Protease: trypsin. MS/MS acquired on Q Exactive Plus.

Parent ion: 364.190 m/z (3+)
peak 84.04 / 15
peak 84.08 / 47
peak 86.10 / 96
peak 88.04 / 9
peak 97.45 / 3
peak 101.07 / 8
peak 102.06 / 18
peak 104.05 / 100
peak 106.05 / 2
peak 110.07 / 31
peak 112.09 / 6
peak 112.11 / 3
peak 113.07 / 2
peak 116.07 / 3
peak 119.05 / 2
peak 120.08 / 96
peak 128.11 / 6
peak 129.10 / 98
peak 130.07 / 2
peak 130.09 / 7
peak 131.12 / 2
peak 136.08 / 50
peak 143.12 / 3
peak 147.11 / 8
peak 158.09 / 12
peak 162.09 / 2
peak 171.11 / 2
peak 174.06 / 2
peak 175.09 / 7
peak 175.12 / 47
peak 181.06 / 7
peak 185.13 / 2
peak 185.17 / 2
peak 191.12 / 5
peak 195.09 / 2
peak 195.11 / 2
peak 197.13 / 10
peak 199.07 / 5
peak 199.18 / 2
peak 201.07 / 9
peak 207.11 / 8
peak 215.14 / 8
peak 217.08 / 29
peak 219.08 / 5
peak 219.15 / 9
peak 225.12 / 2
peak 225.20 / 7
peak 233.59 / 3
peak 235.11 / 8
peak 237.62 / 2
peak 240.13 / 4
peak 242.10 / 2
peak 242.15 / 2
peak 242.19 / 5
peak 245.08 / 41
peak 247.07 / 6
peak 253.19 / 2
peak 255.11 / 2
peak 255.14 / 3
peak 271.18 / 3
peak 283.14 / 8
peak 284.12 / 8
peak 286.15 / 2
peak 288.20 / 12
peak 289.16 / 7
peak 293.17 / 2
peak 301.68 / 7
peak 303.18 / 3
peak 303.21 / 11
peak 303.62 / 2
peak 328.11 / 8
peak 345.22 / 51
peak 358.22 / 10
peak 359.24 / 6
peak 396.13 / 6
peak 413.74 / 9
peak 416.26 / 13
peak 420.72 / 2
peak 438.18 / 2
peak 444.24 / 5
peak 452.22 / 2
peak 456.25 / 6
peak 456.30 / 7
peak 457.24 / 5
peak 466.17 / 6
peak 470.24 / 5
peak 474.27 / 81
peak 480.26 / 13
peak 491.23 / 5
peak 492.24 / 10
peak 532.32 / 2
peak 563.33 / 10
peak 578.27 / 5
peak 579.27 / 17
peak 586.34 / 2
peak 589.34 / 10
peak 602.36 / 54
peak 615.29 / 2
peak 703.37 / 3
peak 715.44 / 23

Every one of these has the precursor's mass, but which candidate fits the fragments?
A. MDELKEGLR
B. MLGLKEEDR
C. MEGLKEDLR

Choose A, MDELKEGLR.

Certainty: 99%
Ions assigned:
  84.04 imm(E-H2O)
  84.08 imm(K-NH3)
  86.10 imm(L/I)
  88.04 imm(D)
  102.06 imm(E)
  104.05 imm(M)
  112.09 imm(R-NH3)
  143.12 int. GL-CO
  158.09 y1-NH3+
  171.11 int. GL
  175.12 y1+
  217.08 int. DE-CO
  219.08 a2+
  242.19 int. LK
  245.08 int. DE
  247.07 b2+
  271.18 y2-NH3+
  288.20 y2+
  293.17 y5-NH3++
  301.68 y5++
  345.22 y3+
  358.22 y6++
  413.74 y7-H2O++
  457.24 y4-NH3+
  474.27 y4+
  480.26 y8++
  602.36 y5+
  715.44 y6+